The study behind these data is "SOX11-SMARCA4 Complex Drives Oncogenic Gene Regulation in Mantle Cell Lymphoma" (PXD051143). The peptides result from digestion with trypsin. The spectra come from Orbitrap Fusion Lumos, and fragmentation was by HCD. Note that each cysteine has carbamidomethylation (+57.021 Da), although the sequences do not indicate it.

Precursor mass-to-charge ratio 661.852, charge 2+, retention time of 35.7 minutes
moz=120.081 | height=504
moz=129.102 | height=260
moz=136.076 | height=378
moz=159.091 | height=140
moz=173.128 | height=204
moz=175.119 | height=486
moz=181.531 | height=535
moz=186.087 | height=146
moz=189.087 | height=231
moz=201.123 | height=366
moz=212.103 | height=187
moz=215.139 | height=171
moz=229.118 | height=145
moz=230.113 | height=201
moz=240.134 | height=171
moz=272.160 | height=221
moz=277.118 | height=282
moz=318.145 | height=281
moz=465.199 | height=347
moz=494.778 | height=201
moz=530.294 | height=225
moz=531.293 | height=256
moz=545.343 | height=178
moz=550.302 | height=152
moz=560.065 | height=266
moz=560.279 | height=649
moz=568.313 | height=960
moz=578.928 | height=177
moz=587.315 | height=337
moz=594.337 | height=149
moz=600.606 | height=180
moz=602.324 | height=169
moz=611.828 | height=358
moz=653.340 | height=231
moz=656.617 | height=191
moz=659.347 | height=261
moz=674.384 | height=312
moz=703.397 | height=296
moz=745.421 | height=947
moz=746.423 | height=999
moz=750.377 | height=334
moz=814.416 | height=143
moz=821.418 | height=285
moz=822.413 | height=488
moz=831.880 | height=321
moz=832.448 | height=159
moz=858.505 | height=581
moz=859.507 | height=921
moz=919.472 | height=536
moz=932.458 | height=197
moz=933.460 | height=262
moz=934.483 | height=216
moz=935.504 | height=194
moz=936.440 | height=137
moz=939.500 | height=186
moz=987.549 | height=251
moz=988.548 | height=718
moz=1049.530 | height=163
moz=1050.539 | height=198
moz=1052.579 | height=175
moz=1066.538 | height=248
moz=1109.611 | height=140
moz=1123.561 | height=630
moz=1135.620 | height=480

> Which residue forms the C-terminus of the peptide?
The residue is arginine (R).

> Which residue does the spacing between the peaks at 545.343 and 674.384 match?
The residue matching the gap of 129.041 is glutamate (E), residue mass 129.043.

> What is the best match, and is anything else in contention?
TSFEIAELKER
Estimated probability: 0.99
Not ruled out: none close

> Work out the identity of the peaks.
- 745.421: y6
- 858.505: y7
- 120.081: imm(F)
- 175.119: y1
- 465.199: b4
- 674.384: y5
- 318.145: b3-H2O
- 987.549: y8
- 653.340: prec-NH3++
- 189.087: b2
- 545.343: y4
- 602.324: y10-H2O++
Probable second peptide in the scan: HLLEGQNASVLAYGPTGAGK (3+), giving y6 530.294, b5 550.302, y7 587.315, y8 750.377, y9 821.418